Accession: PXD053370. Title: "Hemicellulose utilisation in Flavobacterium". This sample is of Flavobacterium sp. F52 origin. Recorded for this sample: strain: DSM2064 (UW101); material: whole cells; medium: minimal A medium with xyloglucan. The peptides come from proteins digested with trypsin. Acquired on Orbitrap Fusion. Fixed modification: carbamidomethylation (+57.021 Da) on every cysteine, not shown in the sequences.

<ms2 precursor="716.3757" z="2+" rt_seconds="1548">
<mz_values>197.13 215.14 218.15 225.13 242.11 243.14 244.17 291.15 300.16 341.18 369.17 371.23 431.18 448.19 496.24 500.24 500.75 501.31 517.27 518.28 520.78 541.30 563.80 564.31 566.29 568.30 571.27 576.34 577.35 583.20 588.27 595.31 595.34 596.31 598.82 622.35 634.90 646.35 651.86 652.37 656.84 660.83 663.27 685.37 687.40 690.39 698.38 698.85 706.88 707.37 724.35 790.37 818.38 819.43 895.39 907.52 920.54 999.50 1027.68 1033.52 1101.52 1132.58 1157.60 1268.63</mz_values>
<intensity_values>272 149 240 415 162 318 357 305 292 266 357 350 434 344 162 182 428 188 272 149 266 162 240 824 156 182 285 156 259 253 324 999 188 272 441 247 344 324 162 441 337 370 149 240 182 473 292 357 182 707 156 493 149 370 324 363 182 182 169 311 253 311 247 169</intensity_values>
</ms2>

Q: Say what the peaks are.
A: 576.34: y5; 690.39: y6; 819.43: y7; 1033.52: y9; 517.27: y9²⁺; 595.31: y11²⁺; 651.86: y12²⁺; 300.16: b3; 225.13: b2-H2O; 496.24: b5-H2O; 724.35: b7-H2O; 1268.63: b12-NH3; 215.14: a2; 707.37: precursor-H2O²⁺

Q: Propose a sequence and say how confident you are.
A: EIGVDVENGFKPK (0.99)

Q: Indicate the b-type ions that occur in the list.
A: b3.

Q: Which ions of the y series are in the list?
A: y5, y6, y7, y9, y11 and y12.

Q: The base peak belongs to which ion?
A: Assignment for m/z 595.31: y11²⁺, i.e. the last 11 residues (GVDVENGFKPK), charge 2+.